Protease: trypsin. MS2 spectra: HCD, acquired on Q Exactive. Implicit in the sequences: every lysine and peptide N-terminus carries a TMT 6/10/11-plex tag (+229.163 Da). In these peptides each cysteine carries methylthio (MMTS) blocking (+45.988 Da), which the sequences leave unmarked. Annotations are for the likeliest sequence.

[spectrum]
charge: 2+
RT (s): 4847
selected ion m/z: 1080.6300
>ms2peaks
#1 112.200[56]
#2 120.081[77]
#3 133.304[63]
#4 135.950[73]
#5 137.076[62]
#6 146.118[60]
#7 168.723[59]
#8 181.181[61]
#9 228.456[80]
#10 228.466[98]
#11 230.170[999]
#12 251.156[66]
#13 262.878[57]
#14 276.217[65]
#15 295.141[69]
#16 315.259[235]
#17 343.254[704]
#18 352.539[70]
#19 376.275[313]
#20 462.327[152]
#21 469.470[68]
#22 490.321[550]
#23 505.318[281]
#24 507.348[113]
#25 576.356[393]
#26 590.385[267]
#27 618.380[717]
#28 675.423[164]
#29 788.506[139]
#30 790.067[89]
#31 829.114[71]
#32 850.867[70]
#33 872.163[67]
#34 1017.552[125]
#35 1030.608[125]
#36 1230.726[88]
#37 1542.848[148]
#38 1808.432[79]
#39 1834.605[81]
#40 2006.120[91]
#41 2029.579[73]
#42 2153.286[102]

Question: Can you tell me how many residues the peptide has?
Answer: The peptide has 15 residues.

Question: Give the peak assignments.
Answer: 376.275 y1 +K; 505.318 y2 +E; 576.356 y3 +A; 675.423 y4 +V; 788.506 y5 +L; 1030.608 y7 +NQ; 1230.726 y9 +SL; 343.254 b1 +L; 490.321 b2 +F; 618.380 b3 +Q; 1017.552 b7; 315.259 a1; 462.327 a2; 590.385 a3; 120.081 immonium F; 230.170 cleaved tag

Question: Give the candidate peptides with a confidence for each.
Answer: LFQPSQSLNQLVAEK
P(correct): 0.99
Other possibilities: none found

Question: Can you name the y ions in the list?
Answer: y1, y2, y3, y4, y5, y7 and y9.

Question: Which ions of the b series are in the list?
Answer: b1, b2, b3 and b7.